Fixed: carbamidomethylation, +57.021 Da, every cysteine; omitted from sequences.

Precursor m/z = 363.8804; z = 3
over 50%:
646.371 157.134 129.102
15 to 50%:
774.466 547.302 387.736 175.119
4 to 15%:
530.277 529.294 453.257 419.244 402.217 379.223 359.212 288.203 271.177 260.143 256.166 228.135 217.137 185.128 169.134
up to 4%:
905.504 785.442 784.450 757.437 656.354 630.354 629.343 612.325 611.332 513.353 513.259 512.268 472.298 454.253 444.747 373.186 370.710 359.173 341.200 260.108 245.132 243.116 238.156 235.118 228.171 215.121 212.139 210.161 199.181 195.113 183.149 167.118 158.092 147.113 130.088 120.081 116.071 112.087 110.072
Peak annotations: y1 +R (175.119), y2 +L (288.203), y3 +M (419.244), y4 +Q (547.302), y5 +V (646.371), y6 +K (774.466), y6²⁺ (387.736), y7 +M (905.504), y7²⁺ (453.257), b2 +AL (185.128), y1-NH3 (158.092), y2-NH3 (271.177), y3-NH3 (402.217), y4-H2O (529.294), y4-NH3 (530.277), y5-NH3 (629.343), y6-NH3 (757.437), y6-NH3²⁺ (379.223), y7-NH3²⁺ (444.747), b2-H2O (167.118), a2 (157.134), internal-LM-CO (217.137), internal-VQ (228.135), internal-KV (228.171), internal-LM (245.132), internal-QM (260.108), internal-MK (260.143), internal-VQM (359.173), internal-MKV (359.212), internal-LMKV (472.298), imm(R-NH3) (112.087)
What it could be:
  ALMKVQMLR, 99%
Mass error: -0.4 ppm
Explained intensity: 71%
Backbone bonds with an ion: 7 of 8
Measured neutral mass: 1088.619 Da

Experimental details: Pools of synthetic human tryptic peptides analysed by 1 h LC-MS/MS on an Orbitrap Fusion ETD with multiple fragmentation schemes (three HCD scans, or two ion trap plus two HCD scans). Fragmentation by HCD. Material: synthetic peptides.